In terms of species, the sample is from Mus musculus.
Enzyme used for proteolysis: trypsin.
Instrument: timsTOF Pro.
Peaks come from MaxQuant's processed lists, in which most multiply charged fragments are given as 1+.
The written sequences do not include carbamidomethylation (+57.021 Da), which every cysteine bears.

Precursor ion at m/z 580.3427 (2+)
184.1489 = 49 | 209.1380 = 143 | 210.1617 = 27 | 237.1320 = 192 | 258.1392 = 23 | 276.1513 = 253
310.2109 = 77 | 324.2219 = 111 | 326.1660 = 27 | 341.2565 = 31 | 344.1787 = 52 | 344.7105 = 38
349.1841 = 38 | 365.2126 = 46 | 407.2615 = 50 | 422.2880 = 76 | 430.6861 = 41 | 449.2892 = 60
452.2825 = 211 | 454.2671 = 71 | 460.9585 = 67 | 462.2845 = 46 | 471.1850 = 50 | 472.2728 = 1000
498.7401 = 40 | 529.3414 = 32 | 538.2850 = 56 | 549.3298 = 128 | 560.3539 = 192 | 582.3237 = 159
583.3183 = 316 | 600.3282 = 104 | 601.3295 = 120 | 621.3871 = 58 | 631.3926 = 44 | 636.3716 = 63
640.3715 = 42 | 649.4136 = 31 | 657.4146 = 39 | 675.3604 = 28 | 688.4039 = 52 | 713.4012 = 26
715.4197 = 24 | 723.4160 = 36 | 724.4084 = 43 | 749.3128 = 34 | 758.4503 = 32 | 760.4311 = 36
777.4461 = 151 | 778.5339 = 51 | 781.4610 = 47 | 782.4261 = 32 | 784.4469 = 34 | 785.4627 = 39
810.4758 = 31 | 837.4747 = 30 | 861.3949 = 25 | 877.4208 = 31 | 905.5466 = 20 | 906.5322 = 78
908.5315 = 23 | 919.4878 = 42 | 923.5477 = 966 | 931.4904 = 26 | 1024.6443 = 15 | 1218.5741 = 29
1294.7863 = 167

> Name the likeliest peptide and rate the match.
HVPLIQPVEK
Probability correct: 0.98

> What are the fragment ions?
209.1380 (a2); 237.1320 (b2); 258.1392 (y2-H2O); 276.1513 (y2); 310.2109 (internal-VPL); 326.1660 (internal-PVE); 344.7105 (b6^2); 452.2825 (internal-PLIQ); 454.2671 (y4-H2O); 462.2845 (y8^2); 472.2728 (y4); 560.3539 (b5); 582.3237 (y5-H2O); 583.3183 (y5-NH3); 600.3282 (y5); 688.4039 (b6); 713.4012 (y6); 785.4627 (b7); 905.5466 (y8-H2O); 906.5322 (y8-NH3); 923.5477 (y8)

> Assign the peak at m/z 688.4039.
The peak at m/z 688.4039 belongs to b6, i.e. the first 6 residues (HVPLIQ), charge 1+.